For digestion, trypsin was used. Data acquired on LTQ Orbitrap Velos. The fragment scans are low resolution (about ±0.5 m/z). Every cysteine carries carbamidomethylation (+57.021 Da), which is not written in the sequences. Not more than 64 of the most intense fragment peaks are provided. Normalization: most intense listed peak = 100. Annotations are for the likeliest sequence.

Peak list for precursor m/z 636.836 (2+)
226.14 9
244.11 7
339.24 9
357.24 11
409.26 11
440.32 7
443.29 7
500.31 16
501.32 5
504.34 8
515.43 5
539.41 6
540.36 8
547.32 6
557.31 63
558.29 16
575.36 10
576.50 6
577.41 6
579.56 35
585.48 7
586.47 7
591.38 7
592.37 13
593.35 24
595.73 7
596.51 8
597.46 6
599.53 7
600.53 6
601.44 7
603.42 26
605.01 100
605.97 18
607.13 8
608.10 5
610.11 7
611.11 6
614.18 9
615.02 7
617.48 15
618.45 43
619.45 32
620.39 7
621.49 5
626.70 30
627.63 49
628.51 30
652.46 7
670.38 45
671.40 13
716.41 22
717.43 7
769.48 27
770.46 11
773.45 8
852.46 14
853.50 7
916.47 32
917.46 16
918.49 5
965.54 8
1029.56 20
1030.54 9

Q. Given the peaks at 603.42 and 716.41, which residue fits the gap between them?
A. The residue matching the gap of 112.99 is leucine or isoleucine (L/I), residue mass 113.08.

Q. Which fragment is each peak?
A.
226.14	b2-H2O
244.11	b2
339.24	b3-H2O
357.24	b3
443.29	y4
500.31	y5
501.32	y5 isotope
504.34	b4
515.43	y10(2+)
540.36	y6-NH3
557.31	y6
558.29	y6 isotope
575.36	a5
579.56	y11(2+)
603.42	b5
627.63	precursor-H2O(2+)
670.38	y7
671.40	y7 isotope
716.41	b6
717.43	b6 isotope
769.48	y8
770.46	y8 isotope
773.45	b7
916.47	y9
917.46	y9 isotope
1029.56	y10
1030.54	y10 isotope

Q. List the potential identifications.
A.
#1 DKIM(ox)VLGGGPNR (99%)

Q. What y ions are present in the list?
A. y4, y5, y6, y7, y8, y9, y10 and y11.